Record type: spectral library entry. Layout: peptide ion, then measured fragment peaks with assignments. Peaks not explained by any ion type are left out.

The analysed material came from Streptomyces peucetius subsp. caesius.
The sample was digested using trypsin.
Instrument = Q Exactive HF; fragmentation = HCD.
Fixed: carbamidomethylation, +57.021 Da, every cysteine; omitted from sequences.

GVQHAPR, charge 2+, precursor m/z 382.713
70.066|7 [imm(P)]; 72.082|29 [imm(V)]; 84.045|17 [imm(Q-NH3)]; 101.071|52 [imm(Q)]; 110.071|22 [imm(H)]
129.102|100 [a2]; 129.113|6 [imm(R)]; 157.097|26 [b2]; 175.119|25 [y1]; 209.103|8 [int HA]
240.638|33 [y4 2+]; 255.146|10 [y2-NH3]; 266.125|4 [int QH]; 272.172|39 [y2]; 285.156|5 [b3]
296.155|51 [y5-NH3 2+]; 304.669|5 [y5 2+]; 326.183|4 [y3-NH3]; 343.209|54 [y3]; 365.195|5 [int VQH]
480.268|50 [y4]; 591.304|7 [y5-NH3]; 608.326|15 [y5]
Assignment confidence: secure, 98%

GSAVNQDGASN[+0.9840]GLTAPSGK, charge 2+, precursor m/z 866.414
129.102|7 [y1-H2O]; 130.087|3 [y1-NH3]; 143.118|5 [int AV-CO]; 171.113|3 [int AV]; 186.124|4 [y2-H2O]
198.087|38 [b3-H2O]; 204.134|14 [y2]; 214.118|5 [int VN]; 216.098|19 [b3]; 243.110|9 [int NQ]
244.093|4 [int QD]; 287.171|12 [a4]; 291.167|12 [y3]; 315.166|8 [b4]; 358.137|6 [int NQD]
370.209|10 [y4-H2O]; 388.219|100 [y4]; 412.184|6 [b5-NH3]; 441.247|5 [y5-H2O]; 459.256|21 [y5]
540.243|3 [b6-NH3]; 560.309|15 [y6]; 673.394|4 [y7]; 730.409|21 [y8]; 845.436|16 [y9]
857.908|24 [prec-NH3 2+]; 932.470|27 [y10]; 1003.506|5 [y11]; 1060.532|21 [y12]; 1175.560|19 [y13]
1286.592|7 [y14-NH3]; 1303.613|4 [y14]; 1417.648|8 [y15]
Assignment confidence: secure, 99%

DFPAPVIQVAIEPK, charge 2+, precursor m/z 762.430
120.081|52 [imm(F)]; 129.103|40 [y1-H2O]; 147.113|20 [y1]; 226.154|14 [y2-H2O]; 235.108|77 [a2]
244.166|72 [y2]; 263.103|38 [b2]; 310.213|28 [int PVI]; 355.197|26 [y3-H2O]; 360.156|38 [b3]
365.218|17 [int PAPV]; 373.210|12 [y3]; 438.272|16 [int PVIQ]; 537.343|23 [int PVIQV]; 547.335|55 [y10 2+]
557.336|23 [y5]; 608.375|30 [int PVIQVA]; 656.402|23 [y6]; 767.427|12 [y7-NH3]; 784.463|30 [y7]
897.544|65 [y8]; 996.605|15 [y9]; 1093.660|100 [y10]; 1164.693|13 [y11]; 1261.742|13 [y12]
Assignment confidence: secure, 99%

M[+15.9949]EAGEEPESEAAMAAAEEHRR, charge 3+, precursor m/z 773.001
175.119|26 [y1]; 187.072|8 [int GE]; 199.109|5 [int EP-CO]; 213.087|15 [b2-CH4SO]; 227.103|6 [int EP]
249.091|26 [a2]; 258.109|5 [int EAG]; 259.074|25 [b2-H2O]; 277.086|49 [b2]; 284.125|20 [b3-CH4SO]
330.113|6 [b3-H2O]; 341.146|8 [b4-CH4SO]; 348.122|38 [b3]; 405.147|5 [b4]; 468.281|10 [y3]
470.186|5 [b5-CH4SO]; 534.186|4 [b5]; 597.318|6 [y4]; 606.803|13 [y11 2+]; 714.836|24 [y13 2+]
779.364|6 [y14 2+]; 819.368|12 [y15-NH3 2+]; 827.884|100 [y15 2+]; 883.402|14 [y16-H2O 2+]; 892.403|38 [y16 2+]
922.445|7 [y8-NH3]; 947.932|5 [y17-H2O 2+]; 948.423|7 [y17-NH3 2+]; 956.932|15 [y17 2+]; 976.436|4 [y18-H2O 2+]
976.923|7 [y18-NH3 2+]; 985.437|51 [y18 2+]; 1012.442|5 [y19-NH3 2+]; 1020.960|42 [y19 2+]; 1053.494|6 [y9-NH3]
1076.971|5 [y20-NH3 2+]; 1085.470|7 [y20 2+]; 1124.535|4 [y10-NH3]; 1195.564|4 [y11-NH3]
Assignment confidence: secure, 99%